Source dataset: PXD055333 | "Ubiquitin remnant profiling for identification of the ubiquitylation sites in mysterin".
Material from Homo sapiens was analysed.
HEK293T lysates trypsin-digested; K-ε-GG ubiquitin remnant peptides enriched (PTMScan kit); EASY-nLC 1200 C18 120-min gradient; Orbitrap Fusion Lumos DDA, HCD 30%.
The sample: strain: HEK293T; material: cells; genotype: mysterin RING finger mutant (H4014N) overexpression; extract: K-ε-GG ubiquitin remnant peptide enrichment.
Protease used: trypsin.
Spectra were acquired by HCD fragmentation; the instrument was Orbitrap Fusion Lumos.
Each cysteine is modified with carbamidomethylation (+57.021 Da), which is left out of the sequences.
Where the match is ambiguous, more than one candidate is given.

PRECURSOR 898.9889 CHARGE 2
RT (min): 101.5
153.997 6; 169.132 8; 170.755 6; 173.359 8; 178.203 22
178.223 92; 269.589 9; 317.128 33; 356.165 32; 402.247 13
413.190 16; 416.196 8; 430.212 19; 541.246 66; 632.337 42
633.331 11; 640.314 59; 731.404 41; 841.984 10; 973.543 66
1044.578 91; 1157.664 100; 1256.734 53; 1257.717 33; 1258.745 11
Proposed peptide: [-17.0265]-QLMGQVLAK[+114.0429]VTENLR
ID confidence: 99%
Modifications: cyclisation to pyroglutamate on the N-terminus and a diglycine remnant of ubiquitin on K9; Calculated monoisotopic mass: 1795.9615 Da; Error: +1.0 ppm; Intensity explained: 75%; Backbone bonds with an ion: 9 of 14; Protein: Myb-binding protein 1A (MYBBP1A, Q9BQG0); Position in protein: 1054-1068
Ions assigned: [(317.128, "internal-MGQ"), (356.165, "b3"), (402.247, "y3"), (413.190, "b4"), (416.196, "internal-MGQV"), (430.212, "internal-LMGQ"), (541.246, "b5"), (632.337, "y5"), (640.314, "b6"), (731.404, "y6"), (973.543, "y7"), (1044.578, "y8"), (1157.664, "y9"), (1256.734, "y10")]